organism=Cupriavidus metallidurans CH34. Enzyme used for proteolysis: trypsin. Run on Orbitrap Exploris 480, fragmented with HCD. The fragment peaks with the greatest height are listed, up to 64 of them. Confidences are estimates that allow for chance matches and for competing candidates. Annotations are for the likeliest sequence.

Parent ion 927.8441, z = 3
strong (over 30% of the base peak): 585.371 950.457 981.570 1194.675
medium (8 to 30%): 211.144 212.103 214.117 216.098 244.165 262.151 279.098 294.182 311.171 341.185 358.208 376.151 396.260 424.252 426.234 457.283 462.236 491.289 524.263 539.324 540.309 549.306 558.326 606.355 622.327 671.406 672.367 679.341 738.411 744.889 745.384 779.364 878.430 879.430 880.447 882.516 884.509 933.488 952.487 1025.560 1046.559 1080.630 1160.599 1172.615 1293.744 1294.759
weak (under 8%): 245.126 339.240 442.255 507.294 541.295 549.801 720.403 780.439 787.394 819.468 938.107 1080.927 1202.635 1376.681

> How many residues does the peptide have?
A total of 25 residues.

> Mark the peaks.
244.165 is y(2); 358.208 is y(3); 457.283 is y(4); 558.326 is y(5); 671.406 is y(6); 884.509 is y(8); 981.570 is y(9); 491.289 is y(9)^2; 1080.630 is y(10); 1194.675 is y(11); 1293.744 is y(12); 279.098 is b(2); 376.151 is b(3); 879.430 is b(7); 950.457 is b(8); 524.263 is b(9)^2; 1160.599 is b(10); 744.889 is b(13)^2; 341.185 is y(3)-NH3; 540.309 is y(5)-H2O; 541.295 is y(5)-NH3; 622.327 is b(11)-H2O^2; 679.341 is b(12)-H2O^2; 211.144 is internal-PI; 212.103 is internal-PN; 214.117 is internal-VN; 216.098 is internal-TN; 311.171 is internal-NVP; 339.240 is internal-PIK; 424.252 is internal-PNVL; 426.234 is internal-PITN; 462.236 is internal-KDFA; 672.367 is internal-PIKDFA; 745.384 is b(13)^2+i

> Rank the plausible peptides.
YDPIKDFAPITNLVNVPNVLTVNPK, 0.99

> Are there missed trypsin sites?
The chain stayed uncut after K5, which makes 1.

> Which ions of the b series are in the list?
b2, b3, b7, b8, b9, b10 and b13.

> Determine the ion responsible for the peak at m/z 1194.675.
The annotation at m/z 1194.675 is y(11), which stands for the last 11 residues (NVPNVLTVNPK), charge 1+.